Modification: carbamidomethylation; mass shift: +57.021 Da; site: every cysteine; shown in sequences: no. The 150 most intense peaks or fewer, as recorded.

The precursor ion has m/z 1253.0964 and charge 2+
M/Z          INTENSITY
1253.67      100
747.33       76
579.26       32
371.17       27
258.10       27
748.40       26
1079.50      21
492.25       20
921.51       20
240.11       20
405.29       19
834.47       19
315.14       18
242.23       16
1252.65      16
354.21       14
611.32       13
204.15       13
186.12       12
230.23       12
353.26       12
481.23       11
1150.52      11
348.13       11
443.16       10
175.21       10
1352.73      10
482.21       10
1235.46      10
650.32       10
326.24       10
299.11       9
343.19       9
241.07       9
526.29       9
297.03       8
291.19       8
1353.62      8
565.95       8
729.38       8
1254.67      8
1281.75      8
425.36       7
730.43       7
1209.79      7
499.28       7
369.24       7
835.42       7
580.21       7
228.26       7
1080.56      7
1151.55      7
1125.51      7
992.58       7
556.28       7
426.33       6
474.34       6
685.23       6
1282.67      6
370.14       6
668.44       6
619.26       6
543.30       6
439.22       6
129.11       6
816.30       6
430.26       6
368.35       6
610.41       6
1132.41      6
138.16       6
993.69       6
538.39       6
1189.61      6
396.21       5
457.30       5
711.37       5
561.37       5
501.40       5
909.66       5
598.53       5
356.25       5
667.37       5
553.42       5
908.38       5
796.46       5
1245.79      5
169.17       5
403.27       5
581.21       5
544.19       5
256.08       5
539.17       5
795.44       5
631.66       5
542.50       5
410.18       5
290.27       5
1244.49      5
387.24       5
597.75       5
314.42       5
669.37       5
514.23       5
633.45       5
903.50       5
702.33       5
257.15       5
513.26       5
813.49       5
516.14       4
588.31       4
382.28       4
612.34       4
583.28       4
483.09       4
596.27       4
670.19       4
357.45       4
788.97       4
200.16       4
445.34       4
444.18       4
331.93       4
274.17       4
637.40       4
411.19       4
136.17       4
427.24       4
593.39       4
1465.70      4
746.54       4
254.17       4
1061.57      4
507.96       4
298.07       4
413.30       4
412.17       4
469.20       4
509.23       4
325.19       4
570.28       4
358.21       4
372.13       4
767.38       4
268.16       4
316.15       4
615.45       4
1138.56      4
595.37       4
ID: QEIQEGQINIAMASASSPASSGGSGK
Estimated probability: 99%
Could also be: none close
Formula: C101H169N31O41S
Calculated monoisotopic mass: 2504.1813 Da
Bond coverage: 20 of 25
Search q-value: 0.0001
Species: Homo sapiens
Neutral mass: 2504.178 Da
Stretches of unproven order: Q1-E2, E5-G6, I8-N9, A11-M12, G25-K26
Ions assigned:
204.15	y2
291.19	y3
348.13	y4
405.29	y5
492.25	y6
579.26	y7
650.32	y8
747.33	y9
834.47	y10
921.51	y11
992.58	y12
1079.50	y13
1150.52	y14
1352.73	y16
1465.70	y17
258.10	b2
371.17	b3
499.28	b4
685.23	b6
813.49	b7
129.11	y1-H2O
186.12	y2-H2O
274.17	y3-NH3
387.24	y5-H2O
729.38	y9-H2O
903.50	y11-H2O
1061.57	y13-H2O
240.11	b2-H2O
353.26	b3-H2O
354.21	b3-NH3
481.23	b4-H2O
611.32	b5-NH3
667.37	b6-H2O
795.44	b7-H2O
908.38	b8-H2O
230.23	a2
343.19	a3
1125.51	a10
372.13	b3 isotope
580.21	y7 isotope
612.34	b5-NH3 isotope
748.40	y9 isotope
835.42	y10 isotope
1080.56	y13 isotope
1151.55	y14 isotope
1353.62	y16 isotope

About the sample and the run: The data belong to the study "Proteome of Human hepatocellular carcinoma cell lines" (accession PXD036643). The sample derives from Homo sapiens. Cleaved with trypsin. The instrument in this experiment was Q Exactive HF; ions were fragmented by HCD. The fragment scans are low resolution (about ±0.5 m/z).